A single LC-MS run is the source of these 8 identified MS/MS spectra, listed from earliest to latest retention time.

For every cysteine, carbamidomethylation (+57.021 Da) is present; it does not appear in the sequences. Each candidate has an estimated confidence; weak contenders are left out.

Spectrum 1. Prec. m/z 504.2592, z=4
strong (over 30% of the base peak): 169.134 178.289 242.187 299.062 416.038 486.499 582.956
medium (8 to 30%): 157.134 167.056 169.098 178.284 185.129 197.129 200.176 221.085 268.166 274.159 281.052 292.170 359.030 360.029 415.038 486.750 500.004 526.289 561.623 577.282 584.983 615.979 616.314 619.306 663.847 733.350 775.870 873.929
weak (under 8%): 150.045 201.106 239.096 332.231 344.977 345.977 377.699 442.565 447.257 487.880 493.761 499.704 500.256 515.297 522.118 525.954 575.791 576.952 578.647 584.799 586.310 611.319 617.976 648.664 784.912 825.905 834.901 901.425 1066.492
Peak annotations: 332.231 = y3; 447.257 = y4; 619.306 = y6; 733.350 = y7; 775.870 = y14++; 873.929 = y16++; 582.956 = y16+++; 615.979 = y17+++; 486.499 = y18++++; 169.098 = b2; 268.166 = b3; 584.799 = b11++; 575.791 = b11-H2O++; 500.004 = precursor-NH3++++; 486.750 = y18++++ iso1; 500.256 = precursor-NH3++++ iso1; 616.314 = y17+++ iso1
First choice: APVPVYAHVSM(ox)INGDDGKK - highly likely
Mods: oxidation on M11
Precursor mass error: +4.3 ppm

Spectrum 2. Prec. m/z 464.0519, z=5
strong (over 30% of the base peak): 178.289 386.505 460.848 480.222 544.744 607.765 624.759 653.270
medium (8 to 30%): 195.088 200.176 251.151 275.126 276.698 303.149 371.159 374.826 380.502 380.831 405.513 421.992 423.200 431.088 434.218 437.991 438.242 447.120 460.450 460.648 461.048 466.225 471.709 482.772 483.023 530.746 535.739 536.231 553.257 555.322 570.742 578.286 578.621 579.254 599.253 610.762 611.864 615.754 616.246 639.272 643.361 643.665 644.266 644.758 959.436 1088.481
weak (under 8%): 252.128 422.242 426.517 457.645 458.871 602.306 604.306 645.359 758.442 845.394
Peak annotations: 645.359 = y5; 758.442 = y6; 555.322 = y9++; 611.864 = y10++; 643.361 = y16+++; 275.126 = b2; 195.088 = b3++; 604.306 = b10++; 643.665 = b16+++; 371.159 = b3-H2O; 460.450 = precursor-H2O^5; 460.648 = precursor-NH3^5; 460.848 = precursor-NH3^5 iso1; 461.048 = precursor-NH3^5 iso2
First choice: HHNPQLHETLLTHLEQLQK - highly likely
Mods: none
Precursor mass error: +4.2 ppm

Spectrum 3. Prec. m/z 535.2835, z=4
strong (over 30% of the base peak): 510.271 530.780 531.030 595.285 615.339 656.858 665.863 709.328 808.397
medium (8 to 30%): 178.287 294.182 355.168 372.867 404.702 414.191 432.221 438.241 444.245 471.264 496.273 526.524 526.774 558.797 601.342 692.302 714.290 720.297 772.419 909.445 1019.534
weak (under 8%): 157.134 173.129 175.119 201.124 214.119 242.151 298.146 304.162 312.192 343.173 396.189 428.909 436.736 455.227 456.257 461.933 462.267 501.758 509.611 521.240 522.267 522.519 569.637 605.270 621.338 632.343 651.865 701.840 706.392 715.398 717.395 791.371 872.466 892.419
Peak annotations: 175.119 = y1; 304.162 = y2; 432.221 = y3; 595.285 = y4; 298.146 = y4++; 709.328 = y5; 355.168 = y5++; 808.397 = y6; 404.702 = y6++; 909.445 = y7; 455.227 = y7++; 872.466 = b8; 436.736 = b8++; 1019.534 = b9; 510.271 = b9++; 558.797 = b10++; 372.867 = b10+++; 615.339 = b11++; 665.863 = b12++; 444.245 = b12+++; 715.398 = b13++; 772.419 = b14++; 569.637 = b15+++; 692.302 = y5-NH3; 791.371 = y6-NH3; 396.189 = y6-NH3++; 892.419 = y7-NH3; 501.758 = b9-NH3++; 656.858 = b12-H2O++; 706.392 = b13-H2O++; 530.780 = precursor-H2O++++; 531.030 = precursor-NH3++++; 173.129 = int TV-CO; 201.124 = int TV; 214.119 = int VN; 294.182 = int PLT-H2O; 312.192 = int PLT
First choice: KAKPGQDFFPLTVNYQER - almost certain
Mods: none
Precursor mass error: +4.3 ppm

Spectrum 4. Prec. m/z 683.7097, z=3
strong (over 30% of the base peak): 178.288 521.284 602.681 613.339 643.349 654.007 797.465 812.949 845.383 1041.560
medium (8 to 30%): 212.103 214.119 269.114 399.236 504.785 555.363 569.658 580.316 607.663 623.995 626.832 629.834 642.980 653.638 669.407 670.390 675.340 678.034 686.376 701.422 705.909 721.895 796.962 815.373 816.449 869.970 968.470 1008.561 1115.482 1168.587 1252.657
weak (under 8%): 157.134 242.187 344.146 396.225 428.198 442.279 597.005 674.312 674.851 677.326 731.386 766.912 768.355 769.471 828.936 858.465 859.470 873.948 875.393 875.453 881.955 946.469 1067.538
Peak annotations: 701.422 = y7; 816.449 = y8; 1041.560 = y10; 521.284 = y10++; 1252.657 = y12; 626.832 = y12++; 442.279 = b4; 555.363 = b5; 669.407 = b6; 797.465 = b7; 399.236 = b7++; 1008.561 = b9; 504.785 = b9++; 674.851 = b12++; 769.471 = a7; 678.034 = precursor-NH3+++
First choice: RAITLNQPNPQDGVDVLAK - highly likely
Mods: none
Precursor mass error: +2.8 ppm

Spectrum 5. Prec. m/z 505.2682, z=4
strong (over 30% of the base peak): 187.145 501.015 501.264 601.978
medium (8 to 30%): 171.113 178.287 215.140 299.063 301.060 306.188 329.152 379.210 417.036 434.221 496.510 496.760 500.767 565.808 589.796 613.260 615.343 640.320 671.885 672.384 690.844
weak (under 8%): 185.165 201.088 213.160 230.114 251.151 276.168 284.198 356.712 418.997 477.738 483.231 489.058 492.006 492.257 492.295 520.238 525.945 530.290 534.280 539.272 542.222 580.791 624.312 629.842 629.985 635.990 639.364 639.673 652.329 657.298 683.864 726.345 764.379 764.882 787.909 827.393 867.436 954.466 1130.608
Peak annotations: 276.168 = y2; 520.238 = y4; 657.298 = y5; 329.152 = y5++; 867.436 = y7; 434.221 = y7++; 954.466 = y8; 477.738 = y8++; 534.280 = y9++; 683.864 = y11++; 787.909 = y13++; 601.978 = y15+++; 639.673 = y16+++; 215.140 = b2; 672.384 = b12-H2O++; 187.145 = a2; 500.767 = precursor-H2O++++; 501.015 = precursor-NH3++++; 230.114 = int TQ; 251.151 = int HL; 501.264 = precursor-NH3++++ iso1
First choice: TLTQAHLWLSPLHDETR - almost certain
Mods: none
Precursor mass error: +2.8 ppm
Probable co-eluting peptide: LQHLFTTTLHTLAGEHEA/4 at m/z 505.52, with 379.210 = b3; 492.295 = b4; 542.222 = y5; 613.260 = y6; 639.364 = b5; 726.345 = y7; 827.393 = y8

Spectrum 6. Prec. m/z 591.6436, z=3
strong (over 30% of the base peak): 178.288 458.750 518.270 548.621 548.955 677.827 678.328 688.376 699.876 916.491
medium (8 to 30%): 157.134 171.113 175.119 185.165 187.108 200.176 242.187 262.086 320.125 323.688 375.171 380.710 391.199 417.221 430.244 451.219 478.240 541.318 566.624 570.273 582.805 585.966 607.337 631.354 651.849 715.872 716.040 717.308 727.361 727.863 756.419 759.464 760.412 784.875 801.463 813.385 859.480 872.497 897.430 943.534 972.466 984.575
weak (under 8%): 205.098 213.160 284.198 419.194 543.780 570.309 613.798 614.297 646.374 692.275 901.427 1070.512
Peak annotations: 175.119 = y1; 417.221 = y3; 518.270 = y4; 631.354 = y5; 688.376 = y6; 801.463 = y7; 872.497 = y8; 943.534 = y9; 717.308 = b7; 901.427 = b9; 972.466 = b10; 585.966 = precursor-NH3+++
First choice: ADISSDQIAAIGITNQR - almost certain
Mods: none
Precursor mass error: +1.4 ppm

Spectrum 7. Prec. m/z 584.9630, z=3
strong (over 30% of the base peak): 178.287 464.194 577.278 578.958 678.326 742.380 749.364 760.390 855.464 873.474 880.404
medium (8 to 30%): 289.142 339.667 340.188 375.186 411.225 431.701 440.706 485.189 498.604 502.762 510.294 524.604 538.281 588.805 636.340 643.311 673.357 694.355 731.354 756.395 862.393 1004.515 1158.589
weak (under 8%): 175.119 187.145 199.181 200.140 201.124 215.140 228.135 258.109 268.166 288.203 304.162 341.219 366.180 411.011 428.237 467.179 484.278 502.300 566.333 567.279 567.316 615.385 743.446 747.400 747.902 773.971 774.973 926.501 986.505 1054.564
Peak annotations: 175.119 = y1; 304.162 = y2; 464.194 = y3; 577.278 = y4; 289.142 = y4++; 678.326 = y5; 339.667 = y5++; 749.364 = y6; 375.186 = y6++; 880.404 = y7; 440.706 = y7++; 673.357 = b6; 760.390 = b7; 873.474 = b8; 1004.515 = b9; 731.354 = y6-H2O; 366.180 = y6-H2O++; 862.393 = y7-H2O; 431.701 = y7-H2O++; 742.380 = b7-H2O; 855.464 = b8-H2O; 986.505 = b9-H2O; 1158.589 = b11-H2O; 578.958 = precursor-H2O+++; 187.145 = int TI-CO; 201.124 = int SI; 215.140 = int TI; 340.188 = int PLE; 411.225 = int PLEA; 510.294 = int PLEAV
First choice: YPLEAVSIMATICER - almost certain
Mods: only the fixed ones
Precursor mass error: +4.9 ppm

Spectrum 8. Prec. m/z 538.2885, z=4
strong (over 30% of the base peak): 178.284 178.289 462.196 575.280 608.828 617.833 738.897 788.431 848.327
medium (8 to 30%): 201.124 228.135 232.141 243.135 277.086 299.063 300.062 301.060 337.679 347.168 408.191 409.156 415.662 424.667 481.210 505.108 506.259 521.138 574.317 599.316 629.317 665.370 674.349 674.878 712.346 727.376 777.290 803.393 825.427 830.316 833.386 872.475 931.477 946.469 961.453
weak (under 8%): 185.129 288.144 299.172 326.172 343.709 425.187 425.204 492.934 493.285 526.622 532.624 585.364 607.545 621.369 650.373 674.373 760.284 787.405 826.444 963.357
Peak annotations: 232.141 = y2; 347.168 = y3; 462.196 = y4; 575.280 = y5; 288.144 = y5++; 674.349 = y6; 337.679 = y6++; 803.393 = y7; 574.317 = b10++; 617.833 = b11++; 674.373 = b12++; 738.897 = b13++; 492.934 = b13+++; 788.431 = b14++; 608.828 = b11-H2O++; 665.370 = b12-H2O++; 674.878 = b12++ iso1
First choice: RVDVILHADQSLEVIDDGR - highly likely
Mods: none
Precursor mass error: +5.6 ppm

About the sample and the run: The sample comes from Escherichia coli. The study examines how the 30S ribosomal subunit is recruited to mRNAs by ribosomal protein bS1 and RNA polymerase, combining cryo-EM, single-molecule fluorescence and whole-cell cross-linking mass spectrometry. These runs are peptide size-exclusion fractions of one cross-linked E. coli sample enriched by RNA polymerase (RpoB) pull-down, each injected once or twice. Recorded for this sample: fraction: peptide SEC fraction 9. The protease here was trypsin. How were the spectra acquired? On Orbitrap Fusion Lumos, using HCD.